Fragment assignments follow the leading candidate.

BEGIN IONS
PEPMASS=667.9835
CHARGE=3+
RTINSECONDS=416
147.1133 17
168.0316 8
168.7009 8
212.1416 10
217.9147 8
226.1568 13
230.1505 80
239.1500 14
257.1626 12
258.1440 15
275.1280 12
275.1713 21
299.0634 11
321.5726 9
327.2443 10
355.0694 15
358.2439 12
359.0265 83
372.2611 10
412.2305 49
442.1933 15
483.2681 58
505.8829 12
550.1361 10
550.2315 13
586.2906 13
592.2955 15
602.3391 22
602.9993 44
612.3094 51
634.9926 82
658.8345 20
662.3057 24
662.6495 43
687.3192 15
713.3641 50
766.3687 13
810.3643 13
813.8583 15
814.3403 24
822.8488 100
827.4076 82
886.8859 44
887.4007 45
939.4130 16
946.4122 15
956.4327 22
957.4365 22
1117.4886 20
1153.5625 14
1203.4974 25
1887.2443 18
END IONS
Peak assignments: {"147.1133": "y(1)", "275.1713": "y(2)", "412.2305": "y(3)", "483.2681": "y(4)", "612.3094": "y(5)", "713.3641": "y(6)", "827.4076": "y(7)", "956.4327": "y(8)", "1203.4974": "y(10)", "822.8488": "y(14)++", "886.8859": "y(15)++", "230.1505": "b(2)", "358.2439": "b(3)", "257.1626": "y(2)-H2O", "258.1440": "y(2)-NH3", "810.3643": "y(7)-NH3", "939.4130": "y(8)-NH3", "550.2315": "y(9)-NH3++", "813.8583": "y(14)-H2O++", "814.3403": "y(14)-NH3++", "212.1416": "b(2)-H2O", "662.3057": "p-NH3+++", "226.1568": "int. KP", "442.1933": "int. PTQD", "957.4365": "y(8) M+1"}
Top candidate: TKKPTQDSC[+57.0215]ENTEAHQK
P(correct): 99%
Alternative assignments: none found
Modified residues: carbamidomethylation on C9
Elemental formula: C80H132N26O32S
Calculated monoisotopic mass: 2000.9222 Da
Mass error: +3.2 ppm
Matched intensity: 58%
Bond coverage: 11 of 16
Source protein: CASP8-associated protein 2 (CASP8AP2, Q9UKL3)
Neutral mass: 2000.929 Da

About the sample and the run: Sample: Homo sapiens. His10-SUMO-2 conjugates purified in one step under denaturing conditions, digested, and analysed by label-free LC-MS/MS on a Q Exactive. Sample details: strain: U2OS; treatment: hydroxyurea; time: 2 h; extract: His10-SUMO-2 conjugate purification (denaturing). Cleaved with trypsin. These are HCD spectra.